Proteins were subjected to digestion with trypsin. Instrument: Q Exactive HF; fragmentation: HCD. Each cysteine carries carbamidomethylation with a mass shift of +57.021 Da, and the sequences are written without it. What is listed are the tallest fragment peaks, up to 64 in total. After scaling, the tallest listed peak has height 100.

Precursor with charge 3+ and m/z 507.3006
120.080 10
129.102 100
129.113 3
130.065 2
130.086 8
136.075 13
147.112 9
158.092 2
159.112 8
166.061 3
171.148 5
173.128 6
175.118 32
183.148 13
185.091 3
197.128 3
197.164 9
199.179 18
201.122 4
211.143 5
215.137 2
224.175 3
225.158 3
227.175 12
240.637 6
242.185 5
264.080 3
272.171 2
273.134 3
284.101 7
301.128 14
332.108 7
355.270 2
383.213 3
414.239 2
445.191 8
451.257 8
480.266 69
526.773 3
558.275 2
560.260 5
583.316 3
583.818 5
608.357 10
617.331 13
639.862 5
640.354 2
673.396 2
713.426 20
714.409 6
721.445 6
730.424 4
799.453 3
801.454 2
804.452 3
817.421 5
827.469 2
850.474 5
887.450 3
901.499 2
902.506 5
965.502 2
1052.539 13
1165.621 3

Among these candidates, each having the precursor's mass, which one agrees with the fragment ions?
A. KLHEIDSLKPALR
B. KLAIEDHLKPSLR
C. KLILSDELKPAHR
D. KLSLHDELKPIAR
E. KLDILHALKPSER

C = KLILSDELKPAHR. Matching b and y ions: 4 for A, 4 for B, 17 for C, 4 for D and 4 for E.

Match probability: 99%
Annotation:
175.12 y1
383.21 y3
480.27 y4
240.64 y4²⁺
608.36 y5
721.45 y6
850.47 y7
965.50 y8
1052.54 y9
526.77 y9²⁺
1165.62 y10
583.32 y10²⁺
639.86 y11²⁺
242.19 b2
355.27 b3
799.45 b7
673.40 b12²⁺
158.09 y1-NH3
224.18 b2-H2O
225.16 b2-NH3
332.11 int(SDE)
445.19 int(LSDE)
129.11 imm R